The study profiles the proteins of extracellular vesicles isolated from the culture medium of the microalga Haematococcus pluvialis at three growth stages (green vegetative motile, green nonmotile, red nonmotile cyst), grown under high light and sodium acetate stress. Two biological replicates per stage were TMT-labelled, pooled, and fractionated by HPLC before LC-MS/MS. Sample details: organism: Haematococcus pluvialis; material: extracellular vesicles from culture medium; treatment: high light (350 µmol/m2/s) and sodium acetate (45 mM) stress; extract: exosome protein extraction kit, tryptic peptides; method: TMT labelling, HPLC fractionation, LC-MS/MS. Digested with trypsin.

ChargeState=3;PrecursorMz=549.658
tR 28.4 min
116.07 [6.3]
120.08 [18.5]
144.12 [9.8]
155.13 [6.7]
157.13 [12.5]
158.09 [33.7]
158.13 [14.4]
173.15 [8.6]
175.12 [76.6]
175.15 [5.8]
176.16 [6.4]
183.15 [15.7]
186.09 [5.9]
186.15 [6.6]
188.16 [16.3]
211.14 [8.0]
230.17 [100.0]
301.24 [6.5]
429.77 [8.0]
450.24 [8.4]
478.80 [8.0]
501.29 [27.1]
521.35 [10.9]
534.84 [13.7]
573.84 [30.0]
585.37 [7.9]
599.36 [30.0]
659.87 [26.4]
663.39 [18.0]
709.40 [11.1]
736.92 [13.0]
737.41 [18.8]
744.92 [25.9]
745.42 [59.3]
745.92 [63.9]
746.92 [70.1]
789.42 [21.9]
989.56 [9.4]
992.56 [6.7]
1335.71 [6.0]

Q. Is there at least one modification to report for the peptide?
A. Yes, report a TMT 6/10/11-plex tag on the N-terminus and a TMT 6/10/11-plex tag on K4.

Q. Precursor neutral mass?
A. It is 1645.952 Da, since (m/z − 1.00728) × 3 gives that value.

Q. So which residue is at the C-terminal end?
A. R, that is, arginine.

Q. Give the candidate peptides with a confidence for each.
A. [+229.1629]-VGDK[+229.1629]PLEQFR
Reliability: very strong
Competing matches: n/a

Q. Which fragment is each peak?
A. F immonium = 120.08, y1-NH3 = 158.09, y1 = 175.12, tag ion = 230.17, a1 = 301.24, b4++ = 429.77, y3 = 450.24, b3 = 501.29, b6++ = 534.84, y7++ = 573.84, b7++ = 599.36, y9++ = 659.87, b8++ = 663.39, b9++ = 736.92, y6 = 789.42

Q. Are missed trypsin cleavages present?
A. Zero missed sites.

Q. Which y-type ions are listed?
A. y1, y3, y6, y7 and y9.